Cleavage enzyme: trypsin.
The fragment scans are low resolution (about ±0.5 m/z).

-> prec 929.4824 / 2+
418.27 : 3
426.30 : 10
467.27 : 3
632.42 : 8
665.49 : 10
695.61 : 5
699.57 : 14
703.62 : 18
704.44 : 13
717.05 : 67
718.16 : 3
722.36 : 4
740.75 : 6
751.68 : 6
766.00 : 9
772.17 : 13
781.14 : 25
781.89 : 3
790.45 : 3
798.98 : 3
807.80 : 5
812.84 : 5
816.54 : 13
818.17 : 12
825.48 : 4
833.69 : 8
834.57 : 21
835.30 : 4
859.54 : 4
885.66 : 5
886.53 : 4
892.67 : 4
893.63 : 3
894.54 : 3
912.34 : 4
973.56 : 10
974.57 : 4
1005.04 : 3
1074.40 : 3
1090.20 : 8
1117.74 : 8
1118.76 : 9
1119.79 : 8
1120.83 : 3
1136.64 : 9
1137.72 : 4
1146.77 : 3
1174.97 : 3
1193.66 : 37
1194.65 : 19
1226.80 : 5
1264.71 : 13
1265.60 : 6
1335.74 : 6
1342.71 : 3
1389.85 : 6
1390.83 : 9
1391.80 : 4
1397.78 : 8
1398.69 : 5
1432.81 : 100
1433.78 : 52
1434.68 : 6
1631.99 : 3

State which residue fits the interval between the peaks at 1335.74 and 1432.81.
The peaks are 97.07 apart, matching proline (P) with residue mass 97.05.

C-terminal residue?
Lysine [K].

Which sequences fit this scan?
- LIAQPAAGYNNIDVEAAK: confident

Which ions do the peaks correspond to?
y4 (418.27); y6 (632.42); y8 (859.54); y9 (973.56); y10 (1136.64); y11 (1193.66); y12 (1264.71); y13 (1335.74); y14 (1432.81); y14++ (717.05); y15++ (781.14); y16 (1631.99); y16++ (816.54); b4 (426.30); b7 (665.49); b8 (722.36); b9 (885.66); b12 (1226.80); y15-H2O++ (772.17); b9 isotope (886.53); y9 isotope (974.57); y10 isotope (1137.72); y11 isotope (1194.65); y12 isotope (1265.60); y14 isotope (1433.78)

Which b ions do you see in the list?
b4, b7, b8, b9 and b12.

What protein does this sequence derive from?
Uncharacterized protein (CHLRE_01g019100v5, A0A2K3E609), residues 82 to 99.

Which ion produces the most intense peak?
m/z 1432.81, ion y14, the last 14 residues (PAAGYNNIDVEAAK), charge 1+.